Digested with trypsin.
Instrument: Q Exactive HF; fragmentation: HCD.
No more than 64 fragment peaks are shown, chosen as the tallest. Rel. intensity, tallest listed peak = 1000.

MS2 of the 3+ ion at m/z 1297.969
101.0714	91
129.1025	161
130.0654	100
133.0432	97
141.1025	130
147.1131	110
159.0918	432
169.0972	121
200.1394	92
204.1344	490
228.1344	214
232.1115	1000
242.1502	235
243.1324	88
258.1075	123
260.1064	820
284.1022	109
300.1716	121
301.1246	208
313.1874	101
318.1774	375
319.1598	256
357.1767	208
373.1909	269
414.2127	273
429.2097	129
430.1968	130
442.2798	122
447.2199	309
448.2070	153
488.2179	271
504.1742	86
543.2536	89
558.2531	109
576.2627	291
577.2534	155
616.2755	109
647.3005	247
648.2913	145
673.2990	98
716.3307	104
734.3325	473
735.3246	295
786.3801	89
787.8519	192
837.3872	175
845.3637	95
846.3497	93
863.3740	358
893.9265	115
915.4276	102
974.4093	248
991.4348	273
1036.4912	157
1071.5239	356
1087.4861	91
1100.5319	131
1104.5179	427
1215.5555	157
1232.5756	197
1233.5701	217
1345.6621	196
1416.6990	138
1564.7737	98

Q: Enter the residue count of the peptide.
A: Length: 34 residues.

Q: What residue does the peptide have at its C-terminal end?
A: K = lysine.

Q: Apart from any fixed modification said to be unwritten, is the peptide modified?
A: Yes. The peptide carries the following: carbamidomethylation on C1 and oxidation on M12.

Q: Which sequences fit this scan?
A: C[Carbamidomethyl]VLDQGIERPSM[Oxidation]GDVLWNLEFALQLQESAEENGK
Conf.: 90%
Other possibilities: nothing close

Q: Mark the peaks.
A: 232.1115 = a2, 260.1064 = b2, 204.1344 = y2, 734.3325 = y7, 159.0918 = imm W, 1104.5179 = y10, 318.1774 = y3, 863.3740 = y8, 1071.5239 = b9, 447.2199 = y4, 576.2627 = y5, 414.2127 = internal LWN, 991.4348 = y9, 488.2179 = b4, 373.1909 = b3, 974.4093 = y9-NH3, 647.3005 = y6, 242.1502 = internal LQ, 1233.5701 = y11 13C, 228.1344 = internal NL, 357.1767 = internal LDQ, 1232.5756 = y11, 1345.6621 = y12, 787.8519 = b14^2, 837.3872 = b15^2, 129.1025 = y1-H2O, 1215.5555 = y11-NH3, 1416.6990 = y13, 1100.5319 = b19^2, 430.1968 = y4-NH3, 429.2097 = y4-H2O, 258.1075 = internal QE, 300.1716 = internal LW, 893.9265 = b16^2, 147.1131 = y1, 616.2755 = b5, 558.2531 = y5-H2O, 915.4276 = b8, 313.1874 = internal ALQ, 673.2990 = b6, 133.0432 = a1, 845.3637 = y8-H2O, 846.3497 = y8-NH3, 200.1394 = internal NL-CO, 1087.4861 = y10-NH3, 101.0714 = imm Q, 786.3801 = b7, 543.2536 = internal WNLE, 243.1324 = internal IE, 504.1742 = internal PSM[Oxidation]GD

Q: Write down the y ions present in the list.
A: y1, y2, y3, y4, y5, y6, y7, y8, y9, y10, y11, y12 and y13.

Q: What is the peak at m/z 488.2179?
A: Assignment for m/z 488.2179: b4, i.e. the first 4 residues (CVLD), charge 1+.

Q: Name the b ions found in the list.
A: b2, b3, b4, b5, b6, b7, b8, b9, b14, b15, b16 and b19.

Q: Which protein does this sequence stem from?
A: Receptor-like protein kinase FERONIA (FER, Q9SCZ4), residues 789 to 822 (other genes whose proteins hold it: 4).